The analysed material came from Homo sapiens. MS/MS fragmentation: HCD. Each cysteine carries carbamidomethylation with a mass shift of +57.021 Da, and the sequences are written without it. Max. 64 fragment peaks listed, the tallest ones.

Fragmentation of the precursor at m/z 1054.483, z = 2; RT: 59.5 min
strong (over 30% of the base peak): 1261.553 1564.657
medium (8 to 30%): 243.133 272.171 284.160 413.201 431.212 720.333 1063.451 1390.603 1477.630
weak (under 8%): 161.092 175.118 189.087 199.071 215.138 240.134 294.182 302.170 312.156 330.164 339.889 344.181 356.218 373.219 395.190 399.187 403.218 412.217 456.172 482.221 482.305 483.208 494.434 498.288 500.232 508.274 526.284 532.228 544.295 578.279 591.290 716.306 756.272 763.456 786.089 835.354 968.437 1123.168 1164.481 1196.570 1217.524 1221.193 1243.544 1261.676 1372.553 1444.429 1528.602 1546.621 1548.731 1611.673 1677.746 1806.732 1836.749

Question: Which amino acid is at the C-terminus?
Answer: That is arginine (R).

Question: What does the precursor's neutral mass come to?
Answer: 2106.951 Da [(m/z − 1.00728) × 2].

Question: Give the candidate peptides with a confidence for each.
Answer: STIEISSEPTPMDEMSTPR
Assignment confidence: 99%
Other possibilities: none in contention

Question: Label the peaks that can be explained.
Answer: 161.092 a2, 175.118 y1, 189.087 b2, 215.138 internal TI, 243.133 internal IE, 272.171 y2, 284.160 b3-H2O, 302.170 b3, 312.156 internal EIS-H2O, 330.164 internal EIS, 344.181 internal TIE, 356.218 internal IEI, 373.219 y3, 403.218 a4, 413.201 b4-H2O, 431.212 b4, 526.284 b5-H2O, 532.228 y9(2+), 544.295 b5, 591.290 y5, 720.333 y6, 835.354 y7, 1063.451 y9, 1243.544 y11-H2O, 1261.553 y11, 1390.603 y12, 1477.630 y13, 1564.657 y14, 1677.746 y15

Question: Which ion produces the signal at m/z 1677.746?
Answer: Ion: y15. m/z: 1677.746. Corresponds to the last 15 residues (ISSEPTPMDEMSTPR), charge 1+.

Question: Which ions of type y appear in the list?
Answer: y1, y2, y3, y5, y6, y7, y9, y11, y12, y13, y14 and y15.

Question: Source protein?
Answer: Microtubule-associated protein 1B (MAP1B, P46821), residues 1122 to 1140.

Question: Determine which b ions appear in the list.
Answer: b2, b3, b4 and b5.